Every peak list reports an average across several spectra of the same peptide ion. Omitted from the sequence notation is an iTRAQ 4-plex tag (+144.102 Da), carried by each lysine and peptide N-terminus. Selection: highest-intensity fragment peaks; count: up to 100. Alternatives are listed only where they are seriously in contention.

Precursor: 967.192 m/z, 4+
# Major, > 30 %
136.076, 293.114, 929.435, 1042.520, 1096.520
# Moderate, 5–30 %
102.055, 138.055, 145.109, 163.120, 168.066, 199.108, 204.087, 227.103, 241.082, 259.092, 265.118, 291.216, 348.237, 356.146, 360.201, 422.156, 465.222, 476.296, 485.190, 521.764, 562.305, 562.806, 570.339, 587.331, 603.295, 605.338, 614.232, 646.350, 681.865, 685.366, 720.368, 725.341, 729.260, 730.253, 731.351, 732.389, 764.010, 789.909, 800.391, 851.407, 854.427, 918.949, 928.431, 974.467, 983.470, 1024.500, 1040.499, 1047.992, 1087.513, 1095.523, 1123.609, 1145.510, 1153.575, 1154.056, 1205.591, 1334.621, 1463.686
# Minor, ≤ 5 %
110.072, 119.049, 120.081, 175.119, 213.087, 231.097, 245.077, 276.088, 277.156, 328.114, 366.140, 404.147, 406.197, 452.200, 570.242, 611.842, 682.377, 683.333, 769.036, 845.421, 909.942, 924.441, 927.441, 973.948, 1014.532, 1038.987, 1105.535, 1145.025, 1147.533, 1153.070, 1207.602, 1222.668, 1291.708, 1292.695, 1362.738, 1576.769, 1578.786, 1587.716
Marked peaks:
mz,ion
291.216,y1 +K
348.237,y2 +G
476.296,y3 +Q
605.338,y4 +E
720.368,y5 +D
851.407,y6 +M
1123.609,y7 +K
562.305,y7^2+
1222.668,y8 +V
611.842,y8^2+
1145.510,y17^2+
764.010,y17^3+
360.201,b2 +SQ
570.339,b4 +PI
685.366,b5 +D
800.391,b6 +D
929.435,b7 +E
1042.520,b8 +I
1205.591,b9 +Y
1334.621,b10 +E
1576.769,b12 +EL
587.331,y4-H2O
1291.708,y9-H3PO4
646.350,y9-H3PO4^2+
1362.738,y10-H3PO4
681.865,y10-H3PO4^2+
732.389,y11-H3PO4^2+
789.909,y12-H3PO4^2+
854.427,y13-H3PO4^2+
918.949,y14-H3PO4^2+
983.470,y15-H3PO4^2+
1047.992,y16-H3PO4^2+
1096.520,y17-H3PO4^2+
1153.070,y18-H3PO4^2+
1024.500,b8-H2O
1014.532,a8
199.108,internal PE-CO
227.103,internal PE
231.097,internal EE-CO
241.082,internal EE-H2O
245.077,internal DE
259.092,internal EE
265.118,internal YE-CO
277.156,internal IY
293.114,internal YE
356.146,internal PEE
404.147,internal YEE-H2O
406.197,internal EIY
422.156,internal YEE
485.190,internal PEEE
570.242,internal PIDDE
614.232,internal PEEEE
683.333,internal PIDDEI
729.260,internal PEEEED
102.055,immonium E
136.076,immonium Y
145.109,intact tag
562.806,y7^2+ 13C
682.377,y10-H3PO4^2+ 13C
730.253,internal PEEEED 13C
1153.575,y18-H3PO4^2+ 13C
1292.695,y9-H3PO4 13C
Likeliest peptide: SQPIDDEIYEELPEEEEDTAS[Phospho]VKMDEQGK
Assignment confidence: 99%
Mods: phosphorylation on S21 | Calculated mass: 3864.7389 Da | Matched intensity: 80% | Backbone bonds with an ion: 17 of 28 | Organism: Mus musculus | Order taken from the database: S1-Q2, P3-I4, E11-L12, P13-S21

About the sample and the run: Sample species: Mus musculus. The fragments were produced by HCD.